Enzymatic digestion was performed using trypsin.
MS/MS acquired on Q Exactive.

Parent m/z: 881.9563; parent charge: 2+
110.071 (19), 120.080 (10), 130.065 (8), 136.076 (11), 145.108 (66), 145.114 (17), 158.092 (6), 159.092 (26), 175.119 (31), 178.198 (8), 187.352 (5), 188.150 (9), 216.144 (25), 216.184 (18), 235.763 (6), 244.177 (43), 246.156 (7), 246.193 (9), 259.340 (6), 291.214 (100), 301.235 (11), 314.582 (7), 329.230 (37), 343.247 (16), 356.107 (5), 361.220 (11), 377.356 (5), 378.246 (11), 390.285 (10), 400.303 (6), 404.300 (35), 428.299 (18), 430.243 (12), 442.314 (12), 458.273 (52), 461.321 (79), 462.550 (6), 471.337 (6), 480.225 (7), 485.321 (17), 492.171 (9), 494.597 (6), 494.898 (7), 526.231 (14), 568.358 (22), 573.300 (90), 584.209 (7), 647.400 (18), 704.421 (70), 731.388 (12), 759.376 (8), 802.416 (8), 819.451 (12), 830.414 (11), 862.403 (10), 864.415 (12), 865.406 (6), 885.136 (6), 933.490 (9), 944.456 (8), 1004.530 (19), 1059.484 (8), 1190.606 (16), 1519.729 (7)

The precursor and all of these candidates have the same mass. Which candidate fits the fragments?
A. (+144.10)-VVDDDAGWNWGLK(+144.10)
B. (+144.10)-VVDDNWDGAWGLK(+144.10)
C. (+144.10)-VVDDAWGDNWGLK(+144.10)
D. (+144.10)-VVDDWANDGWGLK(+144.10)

The answer is D, (+144.10)-VVDDWANDGWGLK(+144.10).

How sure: firm
Assigned peaks:
- 145.108: cleaved tag
- 159.092: W immonium
- 216.184: a1+
- 244.177: b1+
- 291.214: y1+
- 343.247: b2+
- 404.300: y2+
- 458.273: b3+
- 461.321: y3+
- 573.300: b4+
- 647.400: y4+
- 704.421: y5+
- 731.388: a5+
- 759.376: b5+
- 802.416: y6-NH3+
- 819.451: y6+
- 830.414: b6+
- 933.490: y7+
- 944.456: b7+
- 1004.530: y8+
- 1059.484: b8+
- 1190.606: y9+
- 1519.729: y12+